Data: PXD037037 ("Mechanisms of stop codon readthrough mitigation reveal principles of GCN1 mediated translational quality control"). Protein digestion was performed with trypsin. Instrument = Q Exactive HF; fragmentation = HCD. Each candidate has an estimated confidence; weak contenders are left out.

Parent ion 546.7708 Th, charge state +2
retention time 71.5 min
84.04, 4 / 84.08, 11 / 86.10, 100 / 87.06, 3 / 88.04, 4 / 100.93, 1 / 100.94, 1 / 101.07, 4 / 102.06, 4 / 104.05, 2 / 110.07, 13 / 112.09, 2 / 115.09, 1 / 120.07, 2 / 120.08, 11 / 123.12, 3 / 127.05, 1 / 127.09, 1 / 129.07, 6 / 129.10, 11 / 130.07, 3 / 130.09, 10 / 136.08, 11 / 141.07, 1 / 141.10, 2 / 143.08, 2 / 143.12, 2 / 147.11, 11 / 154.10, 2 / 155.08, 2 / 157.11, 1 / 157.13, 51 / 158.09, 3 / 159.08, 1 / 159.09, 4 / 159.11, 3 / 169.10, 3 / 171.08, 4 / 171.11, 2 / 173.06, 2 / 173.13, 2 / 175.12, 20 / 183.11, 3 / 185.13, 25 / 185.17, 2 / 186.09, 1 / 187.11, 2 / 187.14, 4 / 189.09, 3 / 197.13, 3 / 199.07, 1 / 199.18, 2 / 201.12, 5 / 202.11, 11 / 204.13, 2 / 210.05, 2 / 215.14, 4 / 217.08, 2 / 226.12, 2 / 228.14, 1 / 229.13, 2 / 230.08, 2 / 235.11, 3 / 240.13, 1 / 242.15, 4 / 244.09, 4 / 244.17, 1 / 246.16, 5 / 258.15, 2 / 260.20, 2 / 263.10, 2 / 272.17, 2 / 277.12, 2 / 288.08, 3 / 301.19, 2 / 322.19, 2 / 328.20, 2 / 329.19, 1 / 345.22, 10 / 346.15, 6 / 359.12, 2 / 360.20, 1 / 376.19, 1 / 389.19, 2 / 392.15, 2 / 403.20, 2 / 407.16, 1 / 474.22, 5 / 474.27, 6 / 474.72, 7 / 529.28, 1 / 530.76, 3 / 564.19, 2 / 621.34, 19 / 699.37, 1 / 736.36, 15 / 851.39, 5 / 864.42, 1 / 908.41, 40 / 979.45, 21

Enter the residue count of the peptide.
10 residues.

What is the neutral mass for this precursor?
1091.527 Da [(m/z − 1.00728) × 2].

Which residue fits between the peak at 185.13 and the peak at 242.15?
Delta = 57.02; match: glycine (G) (residue mass 57.02).

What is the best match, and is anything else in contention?
1. LAGDDFEVAR - confident

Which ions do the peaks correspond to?
Imm-L/I	86.10
a2	157.13
y8	908.41
b2	185.13
y9	979.45
y1	175.12
y5	621.34
y6	736.36
Imm-F	120.08
y3	345.22
internal AG	129.07
y4	474.27
y7	851.39
y2	246.16
Imm-E-18	84.04
Imm-E	102.06
internal AGD	244.09
b3	242.15
internal AG-28	101.07
Imm-D	88.04
y1-17	158.09
internal DF-28	235.11
internal GDD	288.08
internal GD	173.06
internal DFE	392.15
y2-17	229.13
internal AGDD	359.12
Imm-R-17	112.09
internal FE	277.12
internal VA	171.11
internal VA-28	143.12
internal DF	263.10
y3-17	328.20
y1-18	157.11
internal FEV	376.19

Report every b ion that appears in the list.
b2 and b3.